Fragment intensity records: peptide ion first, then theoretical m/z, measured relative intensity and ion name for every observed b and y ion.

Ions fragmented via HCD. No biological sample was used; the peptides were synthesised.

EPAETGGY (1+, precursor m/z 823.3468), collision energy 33
182.081=0.488 "y1+",
227.103=0.337 "b2+",
239.103=1.000 "y2+",
296.124=0.465 "y3+",
298.140=0.860 "b3+",
397.172=0.593 "y4+",
427.182=0.837 "b4+",
528.230=0.395 "b5+",
694.304=0.349 "y7+"

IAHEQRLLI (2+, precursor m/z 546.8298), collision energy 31
132.102=0.060 "y1+",
185.128=0.050 "b2+",
245.186=0.040 "y2+",
322.187=0.130 "b3+",
368.198=0.140 "b6++",
424.741=0.260 "b7++",
451.230=0.040 "b4+",
454.769=1.000 "y7++",
481.283=0.160 "b8++",
490.288=0.430 "y8++",
514.371=0.030 "y4+",
642.430=0.230 "y5+",
735.390=0.030 "b6+",
771.472=0.450 "y6+",
848.474=0.040 "b7+",
908.531=0.190 "y7+",
961.558=0.020 "b8+",
979.568=0.080 "y8+"

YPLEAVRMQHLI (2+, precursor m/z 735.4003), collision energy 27
245.186=0.133 "y2+",
261.123=0.133 "b2+",
382.245=0.133 "y3+",
503.250=0.133 "b4+",
613.311=1.000 "b10++",
653.869=0.333 "y11++",
669.853=0.867 "b11++",
797.445=0.067 "y6+",
967.551=0.133 "y8+",
1088.556=0.267 "b9+",
1096.593=0.200 "y9+",
1209.677=0.133 "y10+",
1225.615=0.133 "b10+"

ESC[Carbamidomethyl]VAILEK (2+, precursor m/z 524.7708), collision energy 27
147.113=0.130 "y1+",
217.082=0.070 "b2+",
276.155=0.170 "y2+",
377.113=0.050 "b3+",
389.239=0.470 "y3+",
416.733=0.240 "y7++",
460.250=0.050 "y8++",
502.324=0.280 "y4+",
547.218=0.020 "b5+",
573.361=1.000 "y5+",
672.429=0.350 "y6+",
832.460=0.160 "y7+",
919.492=0.030 "y8+"

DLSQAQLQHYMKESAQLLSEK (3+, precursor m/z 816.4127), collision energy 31
147.113=0.263 "y1+",
229.118=1.000 "b2+",
276.155=0.123 "y2+",
316.150=0.175 "b3+",
363.187=0.684 "y3+",
444.209=0.088 "b4+",
476.271=0.368 "y4+",
511.257=0.035 "b9++",
515.246=0.211 "b5+",
566.814=0.105 "y10++",
589.356=0.211 "y5+",
632.334=0.035 "y11++",
643.305=0.053 "b6+",
713.866=0.088 "y12++",
756.389=0.088 "b7+",
782.395=0.438 "y13++",
786.877=0.035 "b13++",
788.451=0.158 "y7+",
846.425=0.158 "y14++",
875.483=0.351 "y8+",
902.967=0.351 "y15++",
929.941=0.070 "b16++",
966.996=0.316 "y16++",
1002.515=0.947 "y17++",
1004.526=0.368 "y9+",
1021.506=0.035 "b9+",
1066.544=0.175 "y18++",
1086.541=0.035 "b19++",
1110.060=0.631 "y19++",
1132.621=0.228 "y10+",
1184.569=0.070 "b10+",
1263.661=0.228 "y11+",
1315.610=0.053 "b11+",
1426.725=0.211 "y12+",
1563.784=0.158 "y13+"

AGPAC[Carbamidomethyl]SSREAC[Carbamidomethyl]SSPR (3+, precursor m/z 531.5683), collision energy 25
129.066=0.095 "b2+",
226.119=0.143 "b3+",
297.156=0.095 "b4+",
446.236=0.048 "y4+",
457.186=0.048 "b5+",
494.219=0.095 "b10++",
525.243=0.191 "y9++",
568.759=0.476 "y10++",
606.266=0.095 "y5+",
648.775=1.000 "y11++",
684.293=0.524 "y12++",
732.820=0.572 "y13++",
761.330=0.143 "y14++"

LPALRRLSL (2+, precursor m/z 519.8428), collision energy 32
132.102=0.020 "y1+",
211.144=0.020 "b2+",
219.134=0.010 "y2+",
282.181=0.010 "b3+",
354.237=0.020 "b6++",
454.295=0.050 "b8++",
463.301=1.000 "y8++",
488.319=0.020 "y4+",
925.594=0.010 "y8+"

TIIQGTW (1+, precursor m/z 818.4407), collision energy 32
205.097=0.360 "y1+",
215.139=1.000 "b2+",
306.145=0.210 "y2+",
328.223=0.280 "b3+",
363.166=0.050 "y3+",
456.282=0.040 "b4+",
491.225=0.140 "y4+",
513.303=0.070 "b5+",
604.309=0.050 "y5+"

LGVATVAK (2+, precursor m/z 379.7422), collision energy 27
147.113=0.050 "y1+",
171.113=0.210 "b2+",
218.150=0.140 "y2+",
270.181=0.040 "b3+",
294.689=0.020 "y6++",
317.218=0.080 "y3+",
418.266=0.140 "y4+",
442.266=0.010 "b5+",
489.303=0.430 "y5+",
588.372=0.280 "y6+",
645.393=1.000 "y7+"